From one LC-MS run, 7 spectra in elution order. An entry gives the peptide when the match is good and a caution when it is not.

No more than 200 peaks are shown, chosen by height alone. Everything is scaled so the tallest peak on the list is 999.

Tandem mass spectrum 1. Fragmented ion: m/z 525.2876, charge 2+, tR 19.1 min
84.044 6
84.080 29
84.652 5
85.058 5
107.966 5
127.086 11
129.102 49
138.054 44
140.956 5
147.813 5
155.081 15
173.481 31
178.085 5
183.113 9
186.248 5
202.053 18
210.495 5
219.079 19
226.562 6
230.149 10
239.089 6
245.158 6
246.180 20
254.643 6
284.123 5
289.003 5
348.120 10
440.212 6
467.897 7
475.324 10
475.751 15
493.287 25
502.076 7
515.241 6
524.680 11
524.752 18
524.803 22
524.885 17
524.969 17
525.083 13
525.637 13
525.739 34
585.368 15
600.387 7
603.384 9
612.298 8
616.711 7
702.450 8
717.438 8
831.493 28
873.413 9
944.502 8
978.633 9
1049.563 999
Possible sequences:
1. AM(+15.99)EVQTKKV (90%)
Mods: oxidation on M2
Chemical formula: C44H80N12O15S
Calculated monoisotopic mass: 1048.5587 Da
Cleavages seen: 5 of 8
Protein match: Transcription factor 4 (TCF4, P15884)
Position in protein: 165-173
Ions assigned:
84.044	Imm-E-H2O
84.080	Imm-K-NH3
155.081	b2-CH4SO
219.079	b2
246.180	y2
284.123	b3-CH4SO
348.120	b3
475.324	y4
493.287	p-CH4SO(2+)
585.368	y5-H2O
603.384	y5
612.298	b6-CH4SO
702.450	y6
831.493	y7
1049.563	p

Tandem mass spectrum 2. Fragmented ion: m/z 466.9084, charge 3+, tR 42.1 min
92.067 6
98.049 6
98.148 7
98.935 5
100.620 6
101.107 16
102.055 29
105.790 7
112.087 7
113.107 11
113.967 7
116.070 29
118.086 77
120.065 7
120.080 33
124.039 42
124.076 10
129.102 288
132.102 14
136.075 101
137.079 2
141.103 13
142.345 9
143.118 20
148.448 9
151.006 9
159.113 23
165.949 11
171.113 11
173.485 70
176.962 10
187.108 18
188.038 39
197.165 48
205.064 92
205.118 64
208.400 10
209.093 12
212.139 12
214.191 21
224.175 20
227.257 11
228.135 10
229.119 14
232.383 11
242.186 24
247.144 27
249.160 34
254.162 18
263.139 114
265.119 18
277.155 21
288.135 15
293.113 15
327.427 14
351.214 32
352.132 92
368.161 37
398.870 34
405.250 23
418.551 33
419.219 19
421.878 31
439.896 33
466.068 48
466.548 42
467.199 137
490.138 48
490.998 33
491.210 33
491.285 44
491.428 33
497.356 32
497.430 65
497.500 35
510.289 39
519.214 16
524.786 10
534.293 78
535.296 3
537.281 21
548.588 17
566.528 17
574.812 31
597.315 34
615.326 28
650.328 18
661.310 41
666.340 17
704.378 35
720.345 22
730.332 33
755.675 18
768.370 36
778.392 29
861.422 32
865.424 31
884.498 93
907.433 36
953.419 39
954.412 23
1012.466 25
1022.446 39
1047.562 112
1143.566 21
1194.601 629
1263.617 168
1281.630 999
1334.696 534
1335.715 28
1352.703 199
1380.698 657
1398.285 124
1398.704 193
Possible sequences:
1. KIYEPPRYM(+15.99)SV (99%)
Mods: oxidation on M9
Chemical formula: C64H99N15O18S
Calculated monoisotopic mass: 1397.7013 Da
Cleavages seen: 8 of 10
Protein match: Diphthine methyl ester synthase (DPH5, Q9H2P9)
Position in protein: 180-190
Ions assigned:
101.107	a1
102.055	Imm-E
112.087	Imm-R-NH3
118.086	y1
136.075	Imm-Y
137.079	Imm-Y 13C
187.108	y2-H2O
205.118	y2
214.191	a2
224.175	b2-H2O
242.186	b2
351.214	int. PPR
405.250	b3
534.293	b4
535.296	b4 13C
661.310	int. PPRYM(+15.99)
768.370	y6
865.424	y7
884.498	b7
1047.562	b8
1194.601	b9
1263.617	b10-H2O
1281.630	b10
1398.704	p

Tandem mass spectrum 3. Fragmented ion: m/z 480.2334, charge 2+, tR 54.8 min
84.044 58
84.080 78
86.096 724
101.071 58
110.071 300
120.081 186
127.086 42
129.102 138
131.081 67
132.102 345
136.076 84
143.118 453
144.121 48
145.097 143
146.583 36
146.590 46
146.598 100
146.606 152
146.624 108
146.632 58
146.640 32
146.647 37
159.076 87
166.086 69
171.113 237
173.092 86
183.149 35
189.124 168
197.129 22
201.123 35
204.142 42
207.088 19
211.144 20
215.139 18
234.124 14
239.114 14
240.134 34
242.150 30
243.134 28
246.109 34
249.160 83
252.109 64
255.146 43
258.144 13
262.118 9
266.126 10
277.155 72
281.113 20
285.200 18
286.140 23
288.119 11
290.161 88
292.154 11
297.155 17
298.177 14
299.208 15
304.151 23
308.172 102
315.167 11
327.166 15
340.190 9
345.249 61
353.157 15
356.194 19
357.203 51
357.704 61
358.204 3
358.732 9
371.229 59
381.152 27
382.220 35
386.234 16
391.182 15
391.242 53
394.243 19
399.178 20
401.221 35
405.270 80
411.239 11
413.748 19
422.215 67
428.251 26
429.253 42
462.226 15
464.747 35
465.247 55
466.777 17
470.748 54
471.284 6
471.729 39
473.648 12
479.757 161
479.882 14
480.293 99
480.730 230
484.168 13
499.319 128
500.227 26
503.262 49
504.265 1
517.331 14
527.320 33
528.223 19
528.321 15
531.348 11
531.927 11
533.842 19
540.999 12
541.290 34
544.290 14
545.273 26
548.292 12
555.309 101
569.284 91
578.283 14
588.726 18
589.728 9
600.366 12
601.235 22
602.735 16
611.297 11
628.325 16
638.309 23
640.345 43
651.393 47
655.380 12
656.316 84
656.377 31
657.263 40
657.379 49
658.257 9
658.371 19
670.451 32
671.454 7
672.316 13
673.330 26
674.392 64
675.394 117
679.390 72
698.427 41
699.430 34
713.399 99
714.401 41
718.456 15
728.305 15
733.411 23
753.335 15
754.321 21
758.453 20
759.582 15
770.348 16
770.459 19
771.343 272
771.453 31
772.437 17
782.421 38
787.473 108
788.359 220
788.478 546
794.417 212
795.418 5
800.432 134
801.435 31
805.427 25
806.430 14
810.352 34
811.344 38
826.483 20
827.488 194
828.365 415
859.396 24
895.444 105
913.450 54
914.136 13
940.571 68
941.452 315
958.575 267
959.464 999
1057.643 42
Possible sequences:
1. GIHNFSDGL (70%)
2. GLHNFSDGL (25%)
The I/L forms fit the peaks equally well.
Ions assigned, assuming the first:
86.096	Imm-L/I
110.071	Imm-H
120.081	Imm-F
132.102	y1
143.118	a2
144.121	a2 13C
171.113	b2
189.124	y2
286.140	y3-H2O
290.161	b3-H2O
304.151	y3
308.172	b3
391.182	y4
399.178	int. HNF
422.215	b4
541.290	a5
569.284	b5
628.325	a6
638.309	b6-H2O
656.316	b6
753.335	b7-H2O
754.321	b7-NH3
771.343	b7
810.352	b8-H2O
811.344	b8-NH3
828.365	b8
959.464	p

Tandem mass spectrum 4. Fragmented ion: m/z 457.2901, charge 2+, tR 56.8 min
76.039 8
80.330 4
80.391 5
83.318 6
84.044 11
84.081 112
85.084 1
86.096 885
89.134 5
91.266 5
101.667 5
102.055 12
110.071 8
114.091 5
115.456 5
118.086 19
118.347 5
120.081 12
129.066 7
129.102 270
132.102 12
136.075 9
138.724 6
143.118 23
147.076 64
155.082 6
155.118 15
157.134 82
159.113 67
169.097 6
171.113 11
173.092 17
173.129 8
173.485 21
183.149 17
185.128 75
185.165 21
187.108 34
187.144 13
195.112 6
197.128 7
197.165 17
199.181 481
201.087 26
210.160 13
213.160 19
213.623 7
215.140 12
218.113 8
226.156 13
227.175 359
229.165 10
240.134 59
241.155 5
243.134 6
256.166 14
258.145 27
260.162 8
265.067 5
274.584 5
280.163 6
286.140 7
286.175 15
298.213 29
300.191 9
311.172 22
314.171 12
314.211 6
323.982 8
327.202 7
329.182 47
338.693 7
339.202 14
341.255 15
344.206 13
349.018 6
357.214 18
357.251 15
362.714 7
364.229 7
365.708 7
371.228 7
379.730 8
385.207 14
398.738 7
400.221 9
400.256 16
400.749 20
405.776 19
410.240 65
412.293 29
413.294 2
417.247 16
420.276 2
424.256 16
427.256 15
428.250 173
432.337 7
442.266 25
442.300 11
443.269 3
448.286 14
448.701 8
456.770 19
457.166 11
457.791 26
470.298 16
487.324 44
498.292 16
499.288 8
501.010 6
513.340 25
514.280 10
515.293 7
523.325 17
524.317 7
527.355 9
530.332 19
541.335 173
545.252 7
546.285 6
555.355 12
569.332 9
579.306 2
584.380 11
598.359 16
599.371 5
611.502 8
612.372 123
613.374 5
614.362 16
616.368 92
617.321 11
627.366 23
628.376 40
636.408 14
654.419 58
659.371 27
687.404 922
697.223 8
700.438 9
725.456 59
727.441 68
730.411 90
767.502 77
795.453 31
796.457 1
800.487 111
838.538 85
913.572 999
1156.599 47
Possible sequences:
1. LLAEKVLAG (99%)
Mods: none
Chemical formula: C42H76N10O12
Calculated monoisotopic mass: 912.5644 Da
Cleavages seen: 8 of 8
Protein match: Guanine nucleotide-binding protein G(s) subunit alpha isoforms short (GNAS, P63092)
Position in protein: 296-304
Ions assigned:
76.039	y1
84.044	Imm-E-H2O
84.081	Imm-K-NH3
85.084	Imm-K-NH3 13C
86.096	Imm-L/I
102.055	Imm-E
129.066	y2-H2O
147.076	y2
157.134	int. LA-CO
173.092	int. AE-CO
185.128	int. LA
185.165	int. VL-CO
199.181	a2
201.087	int. AE
213.160	int. VL
227.175	b2
240.134	int. EK-H2O
258.145	int. EK
260.162	y3
298.213	b3
311.172	int. AEK-H2O
314.171	int. LAE
329.182	int. AEK
339.202	int. EKV-H2O
341.255	int. KVL
344.206	y7(2+)
357.214	int. EKV
400.749	y8(2+)
412.293	int. KVLA
413.294	int. KVLA 13C
427.256	b4
428.250	int. AEKV
442.266	int. LAEK
443.269	int. LAEK 13C
448.286	p-H2O(2+)
470.298	y5-NH3
487.324	y5
527.355	a5
555.355	b5
598.359	y6-H2O
616.368	y6
636.408	b6-H2O
654.419	b6
687.404	y7
767.502	b7
800.487	y8
838.538	b8
913.572	p

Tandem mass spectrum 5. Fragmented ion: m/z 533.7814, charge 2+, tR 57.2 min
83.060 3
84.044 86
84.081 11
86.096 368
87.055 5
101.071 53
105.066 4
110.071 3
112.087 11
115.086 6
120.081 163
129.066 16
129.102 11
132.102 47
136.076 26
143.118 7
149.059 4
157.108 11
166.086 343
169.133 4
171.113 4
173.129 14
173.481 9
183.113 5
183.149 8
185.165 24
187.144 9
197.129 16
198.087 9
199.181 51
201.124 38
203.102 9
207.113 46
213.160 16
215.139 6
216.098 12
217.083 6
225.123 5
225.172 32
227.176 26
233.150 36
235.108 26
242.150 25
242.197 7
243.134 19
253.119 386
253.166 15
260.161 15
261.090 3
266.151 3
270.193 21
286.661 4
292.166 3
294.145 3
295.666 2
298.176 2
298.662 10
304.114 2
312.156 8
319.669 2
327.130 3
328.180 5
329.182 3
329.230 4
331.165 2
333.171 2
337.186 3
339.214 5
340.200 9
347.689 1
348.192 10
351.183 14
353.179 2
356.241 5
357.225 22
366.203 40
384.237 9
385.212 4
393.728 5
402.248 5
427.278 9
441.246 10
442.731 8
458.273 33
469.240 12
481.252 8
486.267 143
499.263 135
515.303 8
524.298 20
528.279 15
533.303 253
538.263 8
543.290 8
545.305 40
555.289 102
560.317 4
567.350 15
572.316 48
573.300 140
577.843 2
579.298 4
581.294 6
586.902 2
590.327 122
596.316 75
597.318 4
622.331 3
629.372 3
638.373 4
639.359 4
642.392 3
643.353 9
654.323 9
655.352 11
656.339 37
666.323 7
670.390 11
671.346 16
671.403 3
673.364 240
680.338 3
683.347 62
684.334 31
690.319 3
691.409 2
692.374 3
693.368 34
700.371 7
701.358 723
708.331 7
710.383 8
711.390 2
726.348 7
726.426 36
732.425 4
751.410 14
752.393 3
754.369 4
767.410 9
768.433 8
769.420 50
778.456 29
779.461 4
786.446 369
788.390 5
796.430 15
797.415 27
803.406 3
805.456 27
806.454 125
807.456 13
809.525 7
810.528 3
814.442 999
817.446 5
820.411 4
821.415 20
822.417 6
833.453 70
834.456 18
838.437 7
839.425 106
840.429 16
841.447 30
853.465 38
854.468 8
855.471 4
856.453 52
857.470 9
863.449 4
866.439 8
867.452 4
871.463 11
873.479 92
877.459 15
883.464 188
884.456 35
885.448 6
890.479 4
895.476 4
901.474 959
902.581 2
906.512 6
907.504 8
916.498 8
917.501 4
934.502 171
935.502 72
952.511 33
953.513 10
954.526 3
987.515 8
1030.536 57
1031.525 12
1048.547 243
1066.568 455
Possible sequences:
1. RLSESQLSF (99%)
Mods: none
Chemical formula: C46H75N13O16
Calculated monoisotopic mass: 1065.5455 Da
Cleavages seen: 7 of 8
Protein match: RNA-binding protein 14 (RBM14, Q96PK6)
Position in protein: 616-624
Ions assigned:
84.044	Imm-E-H2O
86.096	Imm-L/I
101.071	Imm-Q
112.087	Imm-R-NH3
120.081	Imm-F
166.086	y1
173.129	int. LS-CO
183.113	int. LS-H2O
198.087	int. SQ-H2O
201.124	int. LS
216.098	int. SQ
217.083	int. SE
235.108	y2-H2O
242.150	int. QL
242.197	a2
253.119	y2
253.166	b2-NH3
270.193	b2
304.114	int. SES
329.182	int. SQL
329.230	a3
339.214	b3-H2O
340.200	b3-NH3
348.192	y3-H2O
351.183	b6(2+)
357.225	b3
366.203	y3
442.731	b8-NH3(2+)
458.273	a4
469.240	b4-NH3
486.267	b4
545.305	a5
555.289	b5-H2O
573.300	b5
581.294	y5
673.364	a6
683.347	b6-H2O
684.334	b6-NH3
701.358	b6
786.446	a7
796.430	b7-H2O
797.415	b7-NH3
814.442	b7
873.479	a8
883.464	b8-H2O
884.456	b8-NH3
901.474	b8

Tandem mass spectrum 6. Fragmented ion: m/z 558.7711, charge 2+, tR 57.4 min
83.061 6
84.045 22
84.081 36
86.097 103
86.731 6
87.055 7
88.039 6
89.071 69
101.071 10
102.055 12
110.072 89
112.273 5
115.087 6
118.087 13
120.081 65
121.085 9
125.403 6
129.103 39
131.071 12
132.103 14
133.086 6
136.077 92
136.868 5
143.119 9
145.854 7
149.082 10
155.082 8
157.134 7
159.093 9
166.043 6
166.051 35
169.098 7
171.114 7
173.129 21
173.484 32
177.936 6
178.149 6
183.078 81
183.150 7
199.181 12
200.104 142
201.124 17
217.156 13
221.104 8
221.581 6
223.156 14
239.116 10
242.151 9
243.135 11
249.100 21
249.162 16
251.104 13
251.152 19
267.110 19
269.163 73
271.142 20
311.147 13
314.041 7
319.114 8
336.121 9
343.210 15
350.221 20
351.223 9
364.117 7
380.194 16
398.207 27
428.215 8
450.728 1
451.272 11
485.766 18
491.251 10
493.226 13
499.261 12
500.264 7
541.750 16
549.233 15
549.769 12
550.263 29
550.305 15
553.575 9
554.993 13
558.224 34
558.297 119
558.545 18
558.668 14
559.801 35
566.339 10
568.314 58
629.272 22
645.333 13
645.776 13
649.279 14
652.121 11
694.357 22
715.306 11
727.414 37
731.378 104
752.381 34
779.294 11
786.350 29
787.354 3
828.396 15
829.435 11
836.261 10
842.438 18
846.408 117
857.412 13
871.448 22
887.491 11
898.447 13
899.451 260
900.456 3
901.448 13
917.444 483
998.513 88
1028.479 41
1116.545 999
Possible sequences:
1. AQADYGLEHL (99%)
Mods: none
Chemical formula: C49H73N13O17
Calculated monoisotopic mass: 1115.5247 Da
Cleavages seen: 7 of 9
Protein match: Methionine synthase (MTR, Q99707)
Position in protein: 104-113
Ions assigned:
84.045	Imm-E-H2O
86.097	Imm-L/I
88.039	Imm-D
101.071	Imm-Q
102.055	Imm-E
110.072	Imm-H
132.103	y1
136.077	Imm-Y
143.119	int. GL-CO
171.114	int. GL
183.078	b2-NH3
200.104	b2
239.116	int. EH-CO
243.135	int. LE
249.100	int. EH-H2O
251.152	y2-H2O
267.110	int. EH
269.163	y2
271.142	b3
336.121	int. DYG
380.194	y3-H2O
398.207	y3
493.226	b9(2+)
549.233	b5
549.769	p-H2O(2+)
550.263	p-NH3(2+)
550.305	y5-H2O
568.314	y5
731.378	y6
828.396	y7-H2O
846.408	y7
917.444	y8
1028.479	y9-NH3
1116.545	p

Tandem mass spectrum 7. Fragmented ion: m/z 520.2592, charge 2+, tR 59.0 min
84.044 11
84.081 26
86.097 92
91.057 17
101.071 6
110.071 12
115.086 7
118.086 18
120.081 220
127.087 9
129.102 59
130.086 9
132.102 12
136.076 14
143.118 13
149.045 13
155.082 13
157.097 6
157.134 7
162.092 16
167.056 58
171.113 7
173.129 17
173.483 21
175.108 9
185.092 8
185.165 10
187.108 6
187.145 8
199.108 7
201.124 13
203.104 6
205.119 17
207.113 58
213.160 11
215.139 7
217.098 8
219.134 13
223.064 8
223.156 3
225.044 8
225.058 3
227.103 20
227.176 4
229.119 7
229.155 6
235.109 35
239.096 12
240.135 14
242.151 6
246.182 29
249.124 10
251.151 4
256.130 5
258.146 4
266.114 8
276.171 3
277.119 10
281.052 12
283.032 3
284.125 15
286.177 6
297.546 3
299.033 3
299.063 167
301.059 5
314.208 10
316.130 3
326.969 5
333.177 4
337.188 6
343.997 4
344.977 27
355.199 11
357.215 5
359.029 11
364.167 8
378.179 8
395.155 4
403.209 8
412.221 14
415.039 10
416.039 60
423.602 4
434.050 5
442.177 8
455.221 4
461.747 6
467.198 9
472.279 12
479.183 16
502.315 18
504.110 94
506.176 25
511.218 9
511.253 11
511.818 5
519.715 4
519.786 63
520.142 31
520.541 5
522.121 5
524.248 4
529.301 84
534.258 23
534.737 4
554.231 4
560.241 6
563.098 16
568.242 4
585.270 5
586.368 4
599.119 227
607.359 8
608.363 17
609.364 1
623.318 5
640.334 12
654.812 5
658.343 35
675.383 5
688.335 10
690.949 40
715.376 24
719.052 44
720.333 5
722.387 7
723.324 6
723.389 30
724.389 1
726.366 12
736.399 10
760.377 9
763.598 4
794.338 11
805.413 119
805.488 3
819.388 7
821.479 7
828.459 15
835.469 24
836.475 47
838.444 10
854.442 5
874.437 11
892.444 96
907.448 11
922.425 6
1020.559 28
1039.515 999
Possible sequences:
1. FSFEGPEKV (99%)
Mods: none
Chemical formula: C49H70N10O15
Calculated monoisotopic mass: 1038.5022 Da
Cleavages seen: 7 of 8
Protein match: IQ motif and SEC7 domain-containing protein 1 (IQSEC1, Q6DN90)
Position in protein: 179-187
Ions assigned:
84.044	Imm-E-H2O
84.081	Imm-K-NH3
118.086	y1
120.081	Imm-F
207.113	a2
217.098	b2-H2O
229.155	y2-NH3
235.109	b2
246.182	y2
266.114	int. EGP-H2O
284.125	int. EGP
337.188	int. PEK-H2O
355.199	int. PEK
357.215	y3-H2O
364.167	b3-H2O
403.209	y7(2+)
412.221	int. GPEK
472.279	y4
511.218	b4
511.253	p-H2O(2+)
529.301	y5
568.242	b5
640.334	y6-H2O
658.343	y6
794.338	b7
805.413	y7
874.437	y8-H2O
892.444	y8
922.425	b8
1039.515	p

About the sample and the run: The biological source of the sample is Homo sapiens. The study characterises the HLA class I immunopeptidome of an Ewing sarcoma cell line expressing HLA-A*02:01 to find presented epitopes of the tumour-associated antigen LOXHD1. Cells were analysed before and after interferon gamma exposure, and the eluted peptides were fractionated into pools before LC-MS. Sample conditions: run type: fraction series; strain: SK-N-MC expressing HLA-A*02:01; material: cells; health: Ewing sarcoma; treatment: untreated; extract: HLA class I peptides (bb7.2 immunoprecipitation); fraction: 10. No protease was used to prepare these peptides. Tandem mass spectra were obtained on Orbitrap Fusion.